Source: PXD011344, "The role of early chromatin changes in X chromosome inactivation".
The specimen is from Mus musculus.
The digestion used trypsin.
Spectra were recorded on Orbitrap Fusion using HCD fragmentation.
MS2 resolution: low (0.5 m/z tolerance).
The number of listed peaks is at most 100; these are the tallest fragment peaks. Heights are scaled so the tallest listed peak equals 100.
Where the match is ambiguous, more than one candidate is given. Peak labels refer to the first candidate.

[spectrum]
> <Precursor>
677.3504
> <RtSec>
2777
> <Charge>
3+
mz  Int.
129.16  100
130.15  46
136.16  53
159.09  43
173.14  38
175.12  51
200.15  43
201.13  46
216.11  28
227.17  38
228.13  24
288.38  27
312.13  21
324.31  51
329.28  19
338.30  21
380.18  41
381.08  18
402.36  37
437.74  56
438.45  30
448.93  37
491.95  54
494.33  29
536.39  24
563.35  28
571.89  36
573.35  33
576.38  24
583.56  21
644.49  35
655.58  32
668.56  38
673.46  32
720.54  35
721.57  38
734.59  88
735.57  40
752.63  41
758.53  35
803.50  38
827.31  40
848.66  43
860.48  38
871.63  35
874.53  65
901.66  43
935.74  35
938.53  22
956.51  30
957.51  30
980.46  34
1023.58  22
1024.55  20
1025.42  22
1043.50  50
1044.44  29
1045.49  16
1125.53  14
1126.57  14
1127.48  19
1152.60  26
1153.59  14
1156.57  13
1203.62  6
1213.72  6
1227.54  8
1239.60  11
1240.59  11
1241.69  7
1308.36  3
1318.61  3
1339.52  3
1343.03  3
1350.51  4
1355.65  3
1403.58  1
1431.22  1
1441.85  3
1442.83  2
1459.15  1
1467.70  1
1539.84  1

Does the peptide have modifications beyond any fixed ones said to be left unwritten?
Yes, it is modified: oxidation on M15.

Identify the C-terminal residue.
L/I, leucine or isoleucine.

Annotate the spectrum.
827.31: y7 | 956.51: y8 | 1043.50: y9 | 1156.57: y10 | 1227.54: y11 | 1355.65: y12 | 576.38: b5 | 338.30: b6(2+) | 803.50: b7 | 874.53: b8 | 437.74: b8(2+) | 494.33: b9(2+) | 1203.62: b11 | 1350.51: b12 | 938.53: y8-H2O | 1025.42: y9-H2O | 402.36: b7(2+) or b11(3+) | 1044.44: y9 M+1

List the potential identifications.
1) KHVNPVQALSEFKAM(+15.99)DSI | 99%

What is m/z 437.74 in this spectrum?
The signal at m/z 437.74 is annotated b8(2+): the first 8 residues (KHVNPVQA), charge 2+.

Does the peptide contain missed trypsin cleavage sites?
2 missed, following K1 and K13.

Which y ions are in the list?
y7, y8, y9, y10, y11 and y12.